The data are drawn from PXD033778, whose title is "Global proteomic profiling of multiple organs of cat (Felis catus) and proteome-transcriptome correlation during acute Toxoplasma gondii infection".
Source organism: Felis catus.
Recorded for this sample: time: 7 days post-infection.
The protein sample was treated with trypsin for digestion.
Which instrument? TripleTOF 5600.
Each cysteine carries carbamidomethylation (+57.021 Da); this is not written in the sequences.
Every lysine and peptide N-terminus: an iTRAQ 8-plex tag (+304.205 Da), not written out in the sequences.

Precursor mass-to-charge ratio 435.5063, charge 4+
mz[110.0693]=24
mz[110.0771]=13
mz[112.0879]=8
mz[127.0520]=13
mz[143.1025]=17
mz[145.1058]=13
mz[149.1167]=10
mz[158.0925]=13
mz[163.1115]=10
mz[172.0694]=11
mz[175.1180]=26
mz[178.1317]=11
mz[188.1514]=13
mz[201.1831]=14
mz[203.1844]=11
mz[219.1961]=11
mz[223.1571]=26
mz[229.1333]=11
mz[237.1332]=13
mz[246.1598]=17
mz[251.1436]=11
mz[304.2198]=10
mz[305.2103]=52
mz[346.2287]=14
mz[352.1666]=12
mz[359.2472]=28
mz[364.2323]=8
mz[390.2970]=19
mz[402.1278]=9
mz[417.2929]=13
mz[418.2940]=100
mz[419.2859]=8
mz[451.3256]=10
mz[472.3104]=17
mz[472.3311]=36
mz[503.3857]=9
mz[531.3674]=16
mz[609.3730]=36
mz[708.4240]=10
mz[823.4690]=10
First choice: LLVGNDDVHIIAR [very high, 99%]
Molecular formula: C70[13C]7H131N22[15N]O22
Monoisotopic mass: 1738.0044 Da
Intensity explained: 61%
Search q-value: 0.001
From protein: HECT-type E3 ubiquitin transferase (HUWE1, A0ABI7WBH8)
Position in protein: 2651-2663
Protein's organism: Felis catus
Residues the ladder does not order: V3-D6, D7-V8
Identified fragments:
- immonium H, 110.0693
- immonium R-NH3, 112.0879
- y1-NH3, 158.0925
- int GN, 172.0694
- y1, 175.1180
- y2-NH3, 229.1333
- int VH, 237.1332
- y2, 246.1598
- intact tag, 305.2103
- y3, 359.2472
- int HII, 364.2323
- a1, 390.2970
- b1, 418.2940
- y4, 472.3311
- a2, 503.3857
- b2, 531.3674
- y5, 609.3730
- y7, 823.4690